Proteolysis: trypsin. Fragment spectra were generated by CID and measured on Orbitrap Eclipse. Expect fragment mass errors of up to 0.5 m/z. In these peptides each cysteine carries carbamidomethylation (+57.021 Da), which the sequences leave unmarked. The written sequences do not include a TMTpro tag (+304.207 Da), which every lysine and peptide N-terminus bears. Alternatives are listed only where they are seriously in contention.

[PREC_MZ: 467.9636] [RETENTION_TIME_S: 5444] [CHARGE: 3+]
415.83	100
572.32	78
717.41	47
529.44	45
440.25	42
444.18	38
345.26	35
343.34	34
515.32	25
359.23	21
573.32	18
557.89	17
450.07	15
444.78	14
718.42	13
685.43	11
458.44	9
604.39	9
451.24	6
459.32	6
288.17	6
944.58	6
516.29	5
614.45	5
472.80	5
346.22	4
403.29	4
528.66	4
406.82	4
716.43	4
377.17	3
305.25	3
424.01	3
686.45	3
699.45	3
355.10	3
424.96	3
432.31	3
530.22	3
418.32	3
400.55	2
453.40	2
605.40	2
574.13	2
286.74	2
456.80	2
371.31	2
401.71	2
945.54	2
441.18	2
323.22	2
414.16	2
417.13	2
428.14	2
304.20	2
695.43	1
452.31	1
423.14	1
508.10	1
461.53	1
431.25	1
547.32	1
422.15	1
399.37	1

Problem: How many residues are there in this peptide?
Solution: Its length is 11 residues.

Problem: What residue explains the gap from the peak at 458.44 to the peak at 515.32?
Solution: For a gap of 56.88, the match is glycine (G), with residue mass 57.02.

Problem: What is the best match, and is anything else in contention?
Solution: LEGILGGLGLR, probability 99%

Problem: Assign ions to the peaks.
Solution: 288.17 = y2, 343.34 = y7^2, 345.26 = y3, 359.23 = b4^2, 406.82 = b5-18^2, 415.83 = b5^2, 418.32 = b1, 440.25 = y4-18, 441.18 = y4-18+i, 444.18 = b6^2, 458.44 = y4, 472.80 = b7^2, 515.32 = y5, 516.29 = y5+i, 529.44 = b8^2, 557.89 = b9^2, 572.32 = y6, 573.32 = y6+i, 604.39 = b3, 614.45 = b10^2, 685.43 = y7, 686.45 = y7+i, 699.45 = b4-18, 717.41 = b4, 718.42 = b4+i, 944.58 = b7, 945.54 = b7+i

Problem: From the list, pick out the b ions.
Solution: b1, b3, b4, b5, b6, b7, b8, b9 and b10.

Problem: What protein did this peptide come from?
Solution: Haloacid dehalogenase-like hydrolase domain-containing protein 3 (HDHD3, Q9BSH5), residues 141 to 151.